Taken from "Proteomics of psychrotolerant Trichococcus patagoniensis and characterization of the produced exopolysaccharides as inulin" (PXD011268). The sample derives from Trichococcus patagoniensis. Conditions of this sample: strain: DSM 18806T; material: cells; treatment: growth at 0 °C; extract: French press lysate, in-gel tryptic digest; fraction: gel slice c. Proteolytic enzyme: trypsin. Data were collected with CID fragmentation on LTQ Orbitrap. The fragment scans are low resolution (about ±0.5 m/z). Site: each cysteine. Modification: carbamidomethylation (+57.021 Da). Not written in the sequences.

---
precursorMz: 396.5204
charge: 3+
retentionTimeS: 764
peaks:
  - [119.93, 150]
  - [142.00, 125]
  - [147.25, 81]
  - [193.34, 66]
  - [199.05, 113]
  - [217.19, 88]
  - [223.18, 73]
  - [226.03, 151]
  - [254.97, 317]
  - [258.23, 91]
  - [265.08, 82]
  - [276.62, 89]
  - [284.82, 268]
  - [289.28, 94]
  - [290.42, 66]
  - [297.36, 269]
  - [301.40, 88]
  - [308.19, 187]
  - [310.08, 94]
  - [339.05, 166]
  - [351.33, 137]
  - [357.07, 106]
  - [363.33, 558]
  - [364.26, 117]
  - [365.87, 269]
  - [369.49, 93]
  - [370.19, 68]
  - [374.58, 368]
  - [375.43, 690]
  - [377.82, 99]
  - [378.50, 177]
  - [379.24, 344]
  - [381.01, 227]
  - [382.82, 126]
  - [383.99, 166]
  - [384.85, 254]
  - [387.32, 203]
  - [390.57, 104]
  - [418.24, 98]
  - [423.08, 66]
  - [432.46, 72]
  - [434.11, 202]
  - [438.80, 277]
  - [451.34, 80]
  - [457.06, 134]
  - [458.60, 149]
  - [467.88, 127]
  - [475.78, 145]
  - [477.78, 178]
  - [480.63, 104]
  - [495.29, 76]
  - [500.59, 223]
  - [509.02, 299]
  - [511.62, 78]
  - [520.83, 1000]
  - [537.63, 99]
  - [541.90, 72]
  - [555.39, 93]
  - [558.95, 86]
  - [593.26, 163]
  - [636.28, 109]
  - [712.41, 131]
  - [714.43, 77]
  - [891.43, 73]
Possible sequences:
  FKEM(+15.99)CLSEK (confidence 99%)
Calculated monoisotopic mass: 1186.5362 Da
Matched intensity: 22%
Cleavages seen: 5 of 8
Protein: NAD kinase (nadK, A0A2T5IR05)
Position in protein: 20-28
Taxon: Trichococcus patagoniensis
Observed mass: 1186.539 Da
Residues the ladder does not order: K2-M4, S7-E8
Peaks accounted for: y1 (147.25) | y3 (363.33) | y5 (636.28) | y8^2 (520.83) | b4^2 (276.62) | b5 (712.41) | b2-18 or y2-18 (258.23) | y7^2 or b7^2 (457.06) | precursor-18^3 (390.57) | y3 M+1 (364.26)